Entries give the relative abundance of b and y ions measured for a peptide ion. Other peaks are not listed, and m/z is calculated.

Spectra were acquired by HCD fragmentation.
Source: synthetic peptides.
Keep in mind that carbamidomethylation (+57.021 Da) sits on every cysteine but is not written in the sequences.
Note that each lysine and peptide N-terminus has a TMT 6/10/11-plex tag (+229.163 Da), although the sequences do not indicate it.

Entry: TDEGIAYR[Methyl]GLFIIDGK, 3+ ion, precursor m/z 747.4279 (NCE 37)
<pre>
331.218: 0.110 (b1)
376.276: 0.090 (y1)
433.297: 1.000 (y2)
446.245: 0.360 (b2)
548.324: 0.310 (y3)
575.287: 0.120 (b3)
603.819: 0.020 (b9++)
632.309: 0.110 (b4)
660.361: 0.040 (b10++)
661.408: 0.280 (y4)
733.896: 0.060 (b11++)
745.393: 0.150 (b5)
774.492: 0.160 (y5)
790.438: 0.060 (b12++)
816.430: 0.180 (b6)
833.498: 0.080 (y13++)
898.019: 0.090 (y14++)
904.493: 0.270 (b14++)
921.561: 0.100 (y6)
955.533: 0.040 (y15++)
979.493: 0.080 (b7)
1091.666: 0.080 (y8)
1579.868: 0.020 (b12)
</pre>

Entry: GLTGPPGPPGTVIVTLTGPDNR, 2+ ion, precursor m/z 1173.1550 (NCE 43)
<pre>
175.119: 0.170 (y1)
287.192: 0.540 (b1)
289.162: 1.000 (y2)
400.276: 0.420 (b2)
404.189: 0.040 (y3)
501.242: 0.060 (y4)
501.323: 0.390 (b3)
558.263: 0.090 (y5)
558.345: 0.600 (b4)
655.398: 0.180 (b5)
659.311: 0.080 (y6)
768.923: 0.030 (y15++)
772.395: 0.050 (y7)
809.472: 0.270 (b7)
873.442: 0.060 (y8)
972.511: 0.070 (y9)
973.521: 0.050 (y20++)
1085.595: 0.060 (y10)
1184.663: 0.030 (y11)
1260.715: 0.030 (b12)
1342.733: 0.040 (y13)
1439.785: 0.070 (y14)
1536.838: 0.030 (y15)
1593.859: 0.050 (y16)
1690.912: 0.030 (y17)
</pre>

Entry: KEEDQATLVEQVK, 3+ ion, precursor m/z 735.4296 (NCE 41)
<pre>
294.218: 0.030 (b1++)
358.739: 0.040 (b2++)
376.276: 0.490 (y1)
423.260: 0.100 (b3++)
475.344: 0.270 (y2)
480.774: 1.000 (b4++)
544.803: 0.480 (b5++)
580.322: 0.340 (b6++)
587.428: 0.050 (b1)
603.403: 0.160 (y3)
630.845: 0.240 (b7++)
687.387: 0.070 (b8++)
716.471: 0.040 (b2)
732.445: 0.200 (y4)
736.922: 0.020 (b9++)
831.514: 0.100 (y5)
944.598: 0.030 (y6)
960.540: 0.160 (b4)
1088.599: 0.080 (b5)
1159.636: 0.050 (b6)
</pre>

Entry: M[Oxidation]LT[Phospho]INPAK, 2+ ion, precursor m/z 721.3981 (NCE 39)
<pre>
329.708: 0.010 (y4++)
376.276: 0.520 (y1)
377.206: 0.270 (b1)
447.313: 0.080 (y2)
490.290: 0.080 (b2)
544.366: 1.000 (y3)
658.409: 0.490 (y4)
771.493: 0.210 (y5)
898.431: 0.010 (b5)
</pre>

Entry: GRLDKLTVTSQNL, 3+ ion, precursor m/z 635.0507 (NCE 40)
<pre>
132.102: 0.400 (y1)
222.150: 0.180 (b2++)
246.145: 0.300 (y2)
336.206: 0.920 (b4++)
443.293: 0.130 (b2)
514.834: 0.170 (b5++)
571.377: 0.250 (b6++)
621.900: 0.680 (b7++)
671.404: 1.000 (b4)
721.958: 0.530 (b9++)
765.474: 0.540 (b10++)
829.504: 0.510 (b11++)
886.525: 0.090 (b12++)
</pre>

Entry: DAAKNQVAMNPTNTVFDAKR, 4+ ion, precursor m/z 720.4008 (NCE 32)
<pre>
175.119: 0.200 (y1)
266.692: 0.031 (y2++)
302.211: 1.000 (y3++)
345.197: 0.200 (b1)
359.724: 0.046 (y4++)
416.234: 0.077 (b2)
422.768: 0.138 (b4++)
433.258: 0.077 (y5++)
479.790: 0.185 (b5++)
482.793: 0.062 (y6++)
487.271: 0.062 (b3)
533.316: 0.062 (y7++)
543.819: 0.646 (b6++)
590.338: 0.062 (y8++)
593.353: 0.646 (b7++)
603.414: 0.108 (y3)
628.872: 0.677 (b8++)
640.862: 0.046 (y9++)
689.388: 0.569 (y10++)
694.392: 0.431 (b9++)
718.441: 0.062 (y4)
746.409: 0.215 (y11++)
751.414: 0.785 (b10++)
798.111: 0.031 (y17+++)
811.930: 0.215 (y12++)
821.790: 0.046 (y18+++)
845.469: 0.123 (y19+++)
847.448: 0.323 (y13++)
850.464: 0.062 (b12++)
865.509: 0.092 (y5)
896.982: 0.108 (y14++)
902.161: 0.154 (b19+++)
907.485: 0.200 (b13++)
958.009: 0.031 (b14++)
961.012: 0.031 (y15++)
964.578: 0.031 (y6)
1018.033: 0.031 (y16++)
1065.625: 0.031 (y7)
1179.668: 0.031 (y8)
1377.769: 0.015 (y10)
</pre>

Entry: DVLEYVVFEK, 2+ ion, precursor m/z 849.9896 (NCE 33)
<pre>
345.197: 0.810 (b1)
376.276: 0.650 (y1)
444.266: 0.750 (b2)
505.318: 0.400 (y2)
557.350: 0.510 (b3)
652.387: 0.600 (y3)
686.392: 1.000 (b4)
751.455: 0.730 (y4)
948.524: 0.800 (b6)
1013.587: 0.560 (y6)
1047.592: 0.650 (b7)
1142.630: 0.430 (y7)
1255.714: 0.260 (y8)
1354.782: 0.130 (y9)
</pre>

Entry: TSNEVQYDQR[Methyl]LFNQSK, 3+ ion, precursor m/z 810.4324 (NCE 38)
<pre>
331.218: 0.090 (b1)
376.276: 0.150 (y1)
418.250: 0.080 (b2)
463.308: 0.180 (y2)
532.293: 0.100 (b3)
591.366: 0.100 (y3)
632.372: 1.000 (y8++)
661.335: 0.260 (b4)
705.409: 0.150 (y4)
760.404: 0.190 (b5)
771.417: 0.040 (y10++)
835.447: 0.060 (y11++)
852.478: 0.150 (y5)
884.981: 0.060 (y12++)
888.462: 0.160 (b6)
965.562: 0.070 (y6)
1051.526: 0.050 (b7)
1166.553: 0.340 (b8)
1294.611: 0.030 (b9)
</pre>

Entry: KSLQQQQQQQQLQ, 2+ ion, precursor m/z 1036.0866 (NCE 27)
<pre>
147.076: 0.030 (y1)
260.160: 0.030 (y2)
388.219: 0.040 (y3)
516.278: 0.060 (y4)
587.428: 0.070 (b1)
644.336: 0.040 (y5)
650.393: 0.020 (b7++)
674.460: 0.020 (b2)
714.422: 0.040 (b8++)
772.395: 0.030 (y6)
778.451: 0.120 (b9++)
787.544: 0.030 (b3)
842.481: 0.290 (b10++)
900.453: 0.020 (y7)
906.510: 0.730 (b11++)
915.603: 0.060 (b4)
963.052: 1.000 (b12++)
1028.512: 0.020 (y8)
1043.661: 0.050 (b5)
1156.571: 0.010 (y9)
1171.720: 0.050 (b6)
1299.779: 0.060 (b7)
1427.837: 0.040 (b8)
1555.896: 0.040 (b9)
1683.954: 0.020 (b10)
</pre>

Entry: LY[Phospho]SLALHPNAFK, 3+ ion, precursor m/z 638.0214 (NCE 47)
<pre>
343.254: 0.520 (b1)
376.276: 0.990 (y1)
523.344: 0.430 (y2)
586.284: 0.280 (b2)
594.381: 0.420 (y3)
673.316: 0.660 (b3)
708.424: 0.320 (y4)
785.405: 0.080 (y11++)
786.400: 0.940 (b4)
805.477: 0.380 (y5)
857.437: 1.000 (b5)
942.536: 0.130 (y6)
970.521: 0.140 (b6)
</pre>

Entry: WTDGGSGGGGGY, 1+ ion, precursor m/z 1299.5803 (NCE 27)
<pre>
416.250: 0.180 (b1)
517.297: 0.160 (b2)
632.324: 1.000 (b3)
689.346: 0.100 (b4)
746.367: 0.160 (b5)
833.399: 0.190 (b6)
884.338: 0.080 (y11)
890.421: 0.130 (b7)
947.442: 0.150 (b8)
1004.464: 0.210 (b9)
1061.485: 0.130 (b10)
</pre>

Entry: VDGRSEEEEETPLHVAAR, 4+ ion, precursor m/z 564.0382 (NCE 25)
<pre>
175.119: 0.052 (y1)
246.156: 0.021 (y2)
277.164: 0.485 (y5++)
317.193: 0.237 (y3)
329.198: 0.031 (b4++)
329.239: 0.021 (b1)
333.706: 0.010 (y6++)
382.232: 0.392 (y7++)
416.262: 0.443 (y4)
432.756: 0.495 (y8++)
437.235: 0.041 (b6++)
444.266: 0.505 (b2)
501.287: 0.010 (b3)
501.756: 0.052 (b7++)
553.320: 0.423 (y5)
561.799: 0.021 (y10++)
566.278: 0.093 (b8++)
603.962: 1.000 (y16+++)
613.297: 0.454 (b14+++)
630.799: 0.175 (b9++)
646.320: 0.144 (b15+++)
666.405: 0.082 (y6)
669.999: 0.041 (b16+++)
690.841: 0.031 (y12++)
693.678: 0.052 (b17+++)
695.320: 0.825 (b10++)
745.844: 0.732 (b11++)
763.457: 0.196 (y7)
850.912: 0.639 (b13++)
</pre>

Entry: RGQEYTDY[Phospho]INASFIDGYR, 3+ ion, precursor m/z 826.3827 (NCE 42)
<pre>
175.119: 0.280 (y1)
286.179: 0.070 (b3++)
338.182: 0.030 (y2)
350.701: 0.230 (b4++)
386.271: 0.070 (b1)
395.204: 0.850 (y3)
432.232: 0.080 (b5++)
443.293: 0.040 (b2)
482.756: 0.080 (b6++)
510.231: 0.080 (y4)
540.270: 1.000 (b7++)
623.315: 0.080 (y5)
661.784: 0.170 (b8++)
700.394: 0.110 (b4)
770.383: 0.060 (y6)
775.348: 0.060 (b10++)
857.415: 0.130 (y7)
928.452: 0.090 (y8)
964.505: 0.030 (b6)
1042.495: 0.150 (y9)
1079.532: 0.160 (b7)
</pre>

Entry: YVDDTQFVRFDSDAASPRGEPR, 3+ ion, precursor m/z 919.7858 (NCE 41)
<pre>
175.119: 0.360 (y1)
272.172: 1.000 (y2)
356.198: 0.030 (y6++)
393.234: 0.360 (b1)
401.214: 0.020 (y3)
458.236: 0.160 (y4)
470.752: 0.100 (y9++)
492.302: 0.130 (b2)
571.781: 0.050 (y11++)
607.329: 0.290 (b3)
677.354: 0.070 (b9++)
711.390: 0.040 (y6)
722.356: 0.420 (b4)
808.401: 0.120 (b11++)
823.404: 0.100 (b5)
909.431: 0.150 (b13++)
940.496: 0.140 (y9)
951.462: 0.160 (b6)
980.468: 0.040 (b15++)
1023.984: 0.030 (b16++)
1098.531: 0.090 (b7)
1142.555: 0.030 (y11)
</pre>